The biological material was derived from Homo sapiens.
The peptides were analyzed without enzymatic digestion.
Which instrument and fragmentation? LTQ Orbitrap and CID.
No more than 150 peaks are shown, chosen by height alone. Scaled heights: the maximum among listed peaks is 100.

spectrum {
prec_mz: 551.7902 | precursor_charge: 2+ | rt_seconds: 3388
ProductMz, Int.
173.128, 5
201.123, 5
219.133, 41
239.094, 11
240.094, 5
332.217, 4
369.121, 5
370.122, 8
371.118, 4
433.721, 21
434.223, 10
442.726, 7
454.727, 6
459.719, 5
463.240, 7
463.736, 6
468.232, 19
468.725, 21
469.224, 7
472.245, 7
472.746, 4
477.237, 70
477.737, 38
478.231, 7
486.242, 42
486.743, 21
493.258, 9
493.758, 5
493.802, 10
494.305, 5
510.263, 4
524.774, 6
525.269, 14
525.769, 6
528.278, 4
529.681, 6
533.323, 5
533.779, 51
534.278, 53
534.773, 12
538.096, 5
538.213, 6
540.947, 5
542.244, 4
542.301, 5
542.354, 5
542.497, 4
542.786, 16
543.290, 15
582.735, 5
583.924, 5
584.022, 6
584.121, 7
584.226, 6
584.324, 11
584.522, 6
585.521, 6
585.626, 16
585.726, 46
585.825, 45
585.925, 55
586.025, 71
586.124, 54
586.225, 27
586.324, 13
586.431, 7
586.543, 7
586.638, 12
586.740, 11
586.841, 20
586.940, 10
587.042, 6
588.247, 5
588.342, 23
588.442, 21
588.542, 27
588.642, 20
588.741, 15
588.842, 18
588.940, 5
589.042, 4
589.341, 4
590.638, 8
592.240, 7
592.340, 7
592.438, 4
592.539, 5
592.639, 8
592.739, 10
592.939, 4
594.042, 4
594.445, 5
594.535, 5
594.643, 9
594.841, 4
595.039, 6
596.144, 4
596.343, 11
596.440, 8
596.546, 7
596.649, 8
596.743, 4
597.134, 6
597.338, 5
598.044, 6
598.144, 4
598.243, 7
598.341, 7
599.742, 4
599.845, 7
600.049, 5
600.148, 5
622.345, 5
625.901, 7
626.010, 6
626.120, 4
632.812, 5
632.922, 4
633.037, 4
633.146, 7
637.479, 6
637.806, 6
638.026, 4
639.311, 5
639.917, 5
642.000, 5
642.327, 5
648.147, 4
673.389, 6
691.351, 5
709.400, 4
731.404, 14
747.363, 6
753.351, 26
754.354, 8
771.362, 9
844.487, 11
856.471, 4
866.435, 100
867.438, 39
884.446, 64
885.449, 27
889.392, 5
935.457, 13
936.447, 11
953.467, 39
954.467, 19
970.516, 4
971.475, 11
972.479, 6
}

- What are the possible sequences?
    EEIRENLSL (0.99)

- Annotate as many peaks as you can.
  219.133 y2+ +SL | 332.217 y3+ +L | 731.404 y6+ +REN | 844.487 y7+ +I | 528.278 b4+ | 771.362 b6+ +EN | 884.446 b7+ +L | 442.726 b7++ | 971.475 b8+ +S | 486.242 b8++ | 201.123 y2-H2O+ | 510.263 b4-H2O+ | 639.311 b5-H2O+ | 753.351 b6-H2O+ | 866.435 b7-H2O+ | 433.721 b7-H2O++ | 953.467 b8-H2O+ | 477.237 b8-H2O++ | 542.786 precursor-H2O++ | 434.223 b7-H2O++ 13C | 477.737 b8-H2O++ 13C | 486.743 b8++ 13C | 543.290 precursor-H2O++ 13C | 754.354 b6-H2O+ 13C | 867.438 b7-H2O+ 13C | 885.449 b7+ 13C | 954.467 b8-H2O+ 13C | 972.479 b8+ 13C